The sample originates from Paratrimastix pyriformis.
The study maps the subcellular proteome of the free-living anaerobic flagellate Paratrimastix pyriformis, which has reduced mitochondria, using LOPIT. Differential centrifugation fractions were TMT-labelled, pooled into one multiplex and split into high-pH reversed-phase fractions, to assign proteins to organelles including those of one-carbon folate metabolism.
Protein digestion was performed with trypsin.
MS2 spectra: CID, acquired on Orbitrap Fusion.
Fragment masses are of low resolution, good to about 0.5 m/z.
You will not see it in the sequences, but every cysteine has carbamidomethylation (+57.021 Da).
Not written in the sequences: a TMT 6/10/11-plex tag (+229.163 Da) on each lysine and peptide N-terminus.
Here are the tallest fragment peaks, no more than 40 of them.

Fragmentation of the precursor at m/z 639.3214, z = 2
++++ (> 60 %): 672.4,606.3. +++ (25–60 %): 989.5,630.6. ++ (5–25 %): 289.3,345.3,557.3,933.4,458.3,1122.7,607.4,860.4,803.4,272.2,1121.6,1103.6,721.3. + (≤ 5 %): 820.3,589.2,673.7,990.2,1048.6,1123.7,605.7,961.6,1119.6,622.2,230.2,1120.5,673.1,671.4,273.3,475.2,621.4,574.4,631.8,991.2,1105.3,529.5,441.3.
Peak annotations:
  289.3 y2
  475.2 y4
  606.3 y5
  721.3 y6
  820.3 y7
  933.4 y8
  345.3 b1
  458.3 b2
  557.3 b3
  672.4 b4
  860.4 b6
  989.5 b7
  1103.6 b8
  272.2 y2-NH3
  589.2 y5-NH3
  961.6 a7
  630.6 prec-H2O++
  607.4 y5 isotope
Proposed sequence: DLVDMGENR (confidence 99%)
Modifications: only the fixed ones
Precursor error: -0.2 ppm
Share of listed intensity explained: 84%
Backbone bonds with an ion: 8 of 8
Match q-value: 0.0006
Neutral mass: 1276.628 Da
Peptide ends: one end was not made by the enzyme
Order not shown by the fragments: none